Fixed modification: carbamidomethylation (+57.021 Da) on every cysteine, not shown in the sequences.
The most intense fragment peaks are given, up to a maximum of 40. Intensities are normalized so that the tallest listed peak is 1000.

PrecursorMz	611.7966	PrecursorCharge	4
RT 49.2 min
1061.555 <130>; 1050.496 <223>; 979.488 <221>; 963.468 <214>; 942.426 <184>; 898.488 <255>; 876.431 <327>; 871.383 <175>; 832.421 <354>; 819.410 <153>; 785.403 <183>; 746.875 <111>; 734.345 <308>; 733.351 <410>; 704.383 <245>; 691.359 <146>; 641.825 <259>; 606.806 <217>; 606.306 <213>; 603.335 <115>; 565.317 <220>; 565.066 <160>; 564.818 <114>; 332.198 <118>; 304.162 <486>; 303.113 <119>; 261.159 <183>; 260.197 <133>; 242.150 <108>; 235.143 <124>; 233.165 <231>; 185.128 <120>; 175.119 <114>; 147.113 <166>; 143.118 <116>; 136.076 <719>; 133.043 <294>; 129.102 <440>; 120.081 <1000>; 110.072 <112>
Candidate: VKFDDGAVFLAACSSGDTDEVLK (0.99)
PTMs: only the fixed ones
Matched intensity: 48%
Taxon: Homo sapiens
Stretches of unproven order: V1-A7, L10-C13, D19-V21
Peak assignments:
147.11	y1
260.20	y2
603.34	y5
704.38	y6
819.41	y7
876.43	y8
963.47	y9
1050.50	y10
733.35	b7
832.42	b8
979.49	b9
129.10	y1-18
303.11	internal AAC
332.20	internal FLA
120.08	F immonium
133.04	C(cam) immonium

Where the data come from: Origin (species): Homo sapiens. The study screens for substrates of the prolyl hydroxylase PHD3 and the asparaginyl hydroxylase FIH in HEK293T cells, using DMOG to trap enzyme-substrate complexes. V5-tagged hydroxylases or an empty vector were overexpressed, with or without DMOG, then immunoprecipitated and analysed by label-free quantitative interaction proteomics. The peptides come from proteins digested with trypsin. Fragmentation was done with HCD.